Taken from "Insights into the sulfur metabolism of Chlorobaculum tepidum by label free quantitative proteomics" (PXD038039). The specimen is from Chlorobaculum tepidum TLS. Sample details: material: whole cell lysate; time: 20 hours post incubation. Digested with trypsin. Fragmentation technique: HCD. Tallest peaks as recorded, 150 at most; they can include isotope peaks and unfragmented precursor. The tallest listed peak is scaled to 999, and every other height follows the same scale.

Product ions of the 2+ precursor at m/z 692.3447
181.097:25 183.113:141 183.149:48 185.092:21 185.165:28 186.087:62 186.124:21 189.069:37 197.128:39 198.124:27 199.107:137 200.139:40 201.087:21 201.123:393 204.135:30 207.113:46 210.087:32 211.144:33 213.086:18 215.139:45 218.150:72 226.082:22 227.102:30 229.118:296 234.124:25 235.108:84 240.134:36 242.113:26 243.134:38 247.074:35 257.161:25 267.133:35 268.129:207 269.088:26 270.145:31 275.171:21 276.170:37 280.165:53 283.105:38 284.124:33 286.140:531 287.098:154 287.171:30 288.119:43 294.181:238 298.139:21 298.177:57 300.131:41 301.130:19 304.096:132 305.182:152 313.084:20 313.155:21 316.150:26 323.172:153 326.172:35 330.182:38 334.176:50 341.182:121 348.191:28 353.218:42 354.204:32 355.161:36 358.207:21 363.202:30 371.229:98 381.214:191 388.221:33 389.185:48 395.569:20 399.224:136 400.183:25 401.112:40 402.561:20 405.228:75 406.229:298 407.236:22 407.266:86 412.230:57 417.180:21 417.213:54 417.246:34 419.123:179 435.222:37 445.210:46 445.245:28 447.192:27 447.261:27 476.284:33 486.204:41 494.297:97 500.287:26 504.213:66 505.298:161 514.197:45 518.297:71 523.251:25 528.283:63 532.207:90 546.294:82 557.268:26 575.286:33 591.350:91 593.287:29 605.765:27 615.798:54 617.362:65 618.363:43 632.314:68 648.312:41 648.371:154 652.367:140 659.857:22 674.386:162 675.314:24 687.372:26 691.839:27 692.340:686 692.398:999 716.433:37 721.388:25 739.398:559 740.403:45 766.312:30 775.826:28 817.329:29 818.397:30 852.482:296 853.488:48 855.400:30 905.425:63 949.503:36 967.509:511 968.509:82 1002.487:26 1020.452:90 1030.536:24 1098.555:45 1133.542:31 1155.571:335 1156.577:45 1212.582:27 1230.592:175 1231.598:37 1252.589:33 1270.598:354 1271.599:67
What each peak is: y2 218.150 | y3 305.182 | y4 406.229 | y5 505.298 | y6 652.367 | y7 739.398 | y8 852.482 | y9 967.509 | y10 1098.555 | y11 1155.571 | y12 1270.598 | b2 229.118 | b3 286.140 | b4 417.180 | b5 532.207 | y2-H2O 200.139 | y3-H2O 287.171 | y4-H2O 388.221 | y7-H2O 721.388 | y9-H2O 949.503 | y12-H2O 1252.589 | b3-H2O 268.129 | b5-H2O 514.197 | a2 201.123 | a4 389.185 | a5 504.213 | precursor++ 692.340 | internal GM 189.069 | internal SF-CO 207.113 | internal SF 235.108 | internal MD 247.074 | internal DIS-H2O 298.139 | internal N[Deamidated]GM 304.096 | internal DIS 316.150 | internal ISF-H2O 330.182 | internal SFV 334.176 | internal ISF 348.191 | internal N[Deamidated]GMD 419.123 | internal SFVT 435.222 | internal MDIS 447.192 | internal ISFV 447.261 | y4 M+1 407.236 | y7 M+1 740.403 | y8 M+1 853.488 | y9 M+1 968.509 | y11 M+1 1156.577 | y12 M+1 1271.599
Best candidate: IN[Deamidated]GMDISFVTSAK (very strong)
Mods: deamidation on N2
Calculated monoisotopic mass: 1382.6752 Da
Mass error: -0.2 ppm
Matched intensity: 52%
Cleavages seen: 11 of 12
Source protein: Large ribosomal subunit protein uL5 (rplE, Q8KAI4)
Position in protein: 150-162
Measured neutral mass: 1382.675 Da
Residues the ladder does not order: A12-K13